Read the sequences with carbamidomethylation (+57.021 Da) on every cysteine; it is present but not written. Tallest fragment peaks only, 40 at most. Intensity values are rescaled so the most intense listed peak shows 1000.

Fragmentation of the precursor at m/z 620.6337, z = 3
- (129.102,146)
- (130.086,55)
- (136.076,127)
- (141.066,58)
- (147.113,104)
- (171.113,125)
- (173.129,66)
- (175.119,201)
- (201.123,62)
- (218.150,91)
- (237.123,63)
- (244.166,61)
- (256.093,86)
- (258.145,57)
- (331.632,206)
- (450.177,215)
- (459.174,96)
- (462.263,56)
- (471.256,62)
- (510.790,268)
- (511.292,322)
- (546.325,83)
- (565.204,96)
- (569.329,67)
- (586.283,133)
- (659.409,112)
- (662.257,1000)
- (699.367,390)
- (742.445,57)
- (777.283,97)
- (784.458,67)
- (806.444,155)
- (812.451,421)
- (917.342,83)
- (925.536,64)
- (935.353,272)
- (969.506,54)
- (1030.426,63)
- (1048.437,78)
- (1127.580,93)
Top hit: KENVDLIIGTDPDCDR, 99%
Modified residues: only the fixed ones | Molecular formula: C76H126N22O30S | Monoisotopic mass: 1858.8731 Da | Precursor mass error: +3.3 ppm | Intensity explained: 63% | Backbone bonds with an ion: 11 of 15 | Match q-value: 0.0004 | Neutral mass: 1858.879 Da
Fragment matches:
  662.26 y5
  812.45 b7
  699.37 b6
  935.35 y8
  450.18 y3
  331.63 y5^2+
  175.12 y1
  586.28 b5
  171.11 IG internal
  777.28 y6
  459.17 y8-H2O^2+
  565.20 y4
  917.34 y8-H2O
  1048.44 y9
  784.46 a7
  925.54 b8
  1030.43 y9-H2O
  471.26 b4
  258.15 b2

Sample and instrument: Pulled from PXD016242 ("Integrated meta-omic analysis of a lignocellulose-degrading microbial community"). Digestion protease: trypsin. The instrument in this experiment was Q Exactive; ions were fragmented by HCD.